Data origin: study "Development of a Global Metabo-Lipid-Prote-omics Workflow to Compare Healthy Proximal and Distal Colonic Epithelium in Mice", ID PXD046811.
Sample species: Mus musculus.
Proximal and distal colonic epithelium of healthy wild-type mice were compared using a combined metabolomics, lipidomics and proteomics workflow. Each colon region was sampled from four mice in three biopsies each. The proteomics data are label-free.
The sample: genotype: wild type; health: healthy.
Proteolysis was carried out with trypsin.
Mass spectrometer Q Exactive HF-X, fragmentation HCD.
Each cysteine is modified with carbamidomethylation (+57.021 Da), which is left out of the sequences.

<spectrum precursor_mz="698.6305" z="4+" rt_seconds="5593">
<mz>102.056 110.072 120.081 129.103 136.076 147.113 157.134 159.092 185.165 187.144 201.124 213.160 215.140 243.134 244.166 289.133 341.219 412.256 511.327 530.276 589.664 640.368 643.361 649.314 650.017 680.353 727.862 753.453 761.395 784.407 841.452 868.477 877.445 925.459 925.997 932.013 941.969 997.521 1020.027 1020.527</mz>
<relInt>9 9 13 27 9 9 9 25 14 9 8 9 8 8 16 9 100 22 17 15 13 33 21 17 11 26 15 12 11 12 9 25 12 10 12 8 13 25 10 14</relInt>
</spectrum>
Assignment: CKAAVLWELHKPFTIEDIEVAPPK (confidence 99%)
Modifications: only the fixed ones | Formula: C130H203N31O35S | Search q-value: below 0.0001 | Protein: Alcohol dehydrogenase 1 (Adh1, P00329) | Position in protein: 10-33 | Protein's organism: Mus musculus
Peaks accounted for: 102.056 imm E; 110.072 imm H; 120.081 imm F; 129.103 y1-H2O+; 147.113 y1+; 159.092 imm W; 185.165 internal-VL-CO; 187.144 internal-TI-CO; 213.160 internal-VL; 215.140 internal-TI; 243.134 internal-EL; 244.166 y2+; 289.133 b2+; 341.219 y3+; 412.256 y4+; 511.327 y5+; 530.276 b5+; 640.368 y6+; 643.361 b6+; 680.353 b17+++; 753.453 y7+; 841.452 b14++; 868.477 y8+; 997.521 y9+; 1020.027 b17++; 1020.527 b17++ M+1